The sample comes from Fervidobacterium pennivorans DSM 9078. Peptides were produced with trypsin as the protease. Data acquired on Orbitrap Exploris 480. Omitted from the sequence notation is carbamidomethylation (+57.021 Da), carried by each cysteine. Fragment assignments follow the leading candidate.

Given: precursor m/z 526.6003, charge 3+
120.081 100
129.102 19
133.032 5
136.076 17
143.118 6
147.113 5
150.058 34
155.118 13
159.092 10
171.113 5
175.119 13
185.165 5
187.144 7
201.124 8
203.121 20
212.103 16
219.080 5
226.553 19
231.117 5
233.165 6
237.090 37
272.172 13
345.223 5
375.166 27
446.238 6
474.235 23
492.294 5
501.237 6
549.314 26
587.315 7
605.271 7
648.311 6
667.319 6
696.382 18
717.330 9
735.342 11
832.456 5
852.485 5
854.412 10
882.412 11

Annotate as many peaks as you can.
mz,ion
175.119,y1 +R
345.223,y3 +GI
492.294,y4 +F
549.314,y5 +G
696.382,y6 +F
501.237,b4
648.311,b5 +F
735.342,b6 +S
882.412,b7 +F
717.330,b6-H2O
854.412,a7
120.081,imm F

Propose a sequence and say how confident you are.
RQESFSFFGFGIR
Posterior probability: 99%